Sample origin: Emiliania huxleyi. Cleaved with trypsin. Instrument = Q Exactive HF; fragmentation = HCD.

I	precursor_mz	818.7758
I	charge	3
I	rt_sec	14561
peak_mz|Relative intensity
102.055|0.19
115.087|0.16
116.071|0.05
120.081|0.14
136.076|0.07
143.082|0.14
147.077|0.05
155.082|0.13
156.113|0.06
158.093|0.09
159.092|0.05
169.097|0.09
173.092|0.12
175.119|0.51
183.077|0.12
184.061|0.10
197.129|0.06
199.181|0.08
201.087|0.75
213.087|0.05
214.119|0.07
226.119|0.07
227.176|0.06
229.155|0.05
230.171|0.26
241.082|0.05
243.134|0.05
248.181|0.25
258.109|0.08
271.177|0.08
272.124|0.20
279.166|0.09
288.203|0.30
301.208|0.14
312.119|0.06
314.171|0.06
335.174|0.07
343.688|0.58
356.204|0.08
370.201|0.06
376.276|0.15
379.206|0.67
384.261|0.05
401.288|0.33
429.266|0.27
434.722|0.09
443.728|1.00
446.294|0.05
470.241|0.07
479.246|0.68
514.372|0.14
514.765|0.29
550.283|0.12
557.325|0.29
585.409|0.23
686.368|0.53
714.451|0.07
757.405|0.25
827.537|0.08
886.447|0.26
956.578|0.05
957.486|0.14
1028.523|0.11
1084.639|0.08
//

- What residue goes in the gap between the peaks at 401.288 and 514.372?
  Gap 113.084: leucine or isoleucine (L/I), residue mass 113.084.

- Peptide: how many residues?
  22 residues.

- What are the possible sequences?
  [TMT6plex]-AQQEAEAAAAEAGAELEAILLR (prob. 0.99)

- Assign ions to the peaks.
  102.055 = immonium E, 158.093 = y1-NH3, 175.119 = y1, 214.119 = int AAA, 230.171 = whole tag, 258.109 = int EAG, 271.177 = y2-NH3, 272.124 = int AEA, 288.203 = y2, 301.208 = b1, 314.171 = int AEL, 384.261 = y3-NH3, 401.288 = y3, 429.266 = b2, 514.372 = y4, 557.325 = b3, 585.409 = y5, 686.368 = b4, 714.451 = y6, 757.405 = b5, 827.537 = y7, 886.447 = b6, 956.578 = y8, 957.486 = b7, 1028.523 = b8, 1084.639 = y10

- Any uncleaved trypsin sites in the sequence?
  Zero.

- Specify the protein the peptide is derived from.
  Uncharacterized protein (EMIHUDRAFT_227764, R1FI37), residues 185 to 206 (other genes whose proteins hold it: 1).

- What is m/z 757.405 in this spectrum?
  m/z 757.405, ion b5, the first 5 residues (AQQEA), charge 1+.